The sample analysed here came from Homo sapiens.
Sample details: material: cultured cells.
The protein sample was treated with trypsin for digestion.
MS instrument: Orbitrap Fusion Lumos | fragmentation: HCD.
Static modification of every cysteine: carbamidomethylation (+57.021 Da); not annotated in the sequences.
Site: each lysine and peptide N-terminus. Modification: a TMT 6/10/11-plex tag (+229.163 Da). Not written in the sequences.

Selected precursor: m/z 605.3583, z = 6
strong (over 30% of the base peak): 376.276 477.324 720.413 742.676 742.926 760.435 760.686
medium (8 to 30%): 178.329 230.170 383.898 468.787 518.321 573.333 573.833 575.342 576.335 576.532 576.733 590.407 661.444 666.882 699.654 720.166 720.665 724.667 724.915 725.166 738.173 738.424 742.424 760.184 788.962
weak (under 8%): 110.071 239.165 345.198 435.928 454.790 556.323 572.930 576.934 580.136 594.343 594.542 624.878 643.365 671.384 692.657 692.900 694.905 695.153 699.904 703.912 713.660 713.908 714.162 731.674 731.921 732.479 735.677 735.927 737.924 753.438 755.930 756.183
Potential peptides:
1. DKPHVNVGTIGHVDHGKTTLTAAITK [very high]
Elemental formula: C150[13C]16H276N40[15N]4O45
Calculated monoisotopic mass: 3626.1079 Da
Share of listed intensity explained: 35%
Source protein: Elongation factor Tu, mitochondrial (TUFM, P49411)
Location: 57-82
Observed mass: 3626.106 Da
Stretches of unproven order: K2-H4, I10-G11, H12-D14, H15-T21
Peak identities:
mz,ion
376.276,y1
477.324,y2
239.165,y2^2+
590.407,y3
661.444,y4
732.479,y5
345.198,b1
468.787,b4^2+
518.321,b5^2+
575.342,b6^2+
383.898,b6^3+
624.878,b7^2+
435.928,b8^3+
703.912,b9^2+
788.962,b11^2+
643.365,b14^3+
694.905,b9-H2O^2+
110.071,immonium H
230.170,intact tag